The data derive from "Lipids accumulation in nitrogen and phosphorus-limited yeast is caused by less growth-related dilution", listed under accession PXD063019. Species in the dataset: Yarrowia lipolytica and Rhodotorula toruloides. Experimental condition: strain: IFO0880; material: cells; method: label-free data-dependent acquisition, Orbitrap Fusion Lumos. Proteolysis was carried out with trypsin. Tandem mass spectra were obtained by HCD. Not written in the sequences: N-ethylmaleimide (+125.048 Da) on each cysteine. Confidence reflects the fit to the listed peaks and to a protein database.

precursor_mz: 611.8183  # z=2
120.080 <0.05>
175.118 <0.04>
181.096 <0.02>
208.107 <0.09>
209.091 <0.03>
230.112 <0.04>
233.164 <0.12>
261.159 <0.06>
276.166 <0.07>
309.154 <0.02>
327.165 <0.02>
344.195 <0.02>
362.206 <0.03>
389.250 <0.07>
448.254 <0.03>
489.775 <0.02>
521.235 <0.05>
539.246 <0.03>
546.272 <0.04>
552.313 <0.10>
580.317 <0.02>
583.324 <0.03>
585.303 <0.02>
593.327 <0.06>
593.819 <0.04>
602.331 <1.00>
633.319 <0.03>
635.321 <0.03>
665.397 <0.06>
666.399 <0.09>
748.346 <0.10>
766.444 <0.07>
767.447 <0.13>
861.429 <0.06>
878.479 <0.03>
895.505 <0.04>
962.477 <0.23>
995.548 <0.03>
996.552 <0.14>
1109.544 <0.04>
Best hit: IFTIDSNGEVK
How sure: 99%
Alternative assignments: none found
Elemental formula: C54H87N13O19 | Calculated monoisotopic mass: 1221.6241 Da | Precursor mass error: -1.7 ppm | Backbone bonds with an ion: 5 of 10
Marked peaks: {"120.080": "F immonium", "233.164": "a2+", "261.159": "b2+", "344.195": "b3-H2O+", "362.206": "b3+", "546.272": "y10-H2O++", "633.319": "y6+", "748.346": "y7+", "861.429": "y8+", "962.477": "y9+", "1109.544": "y10+"}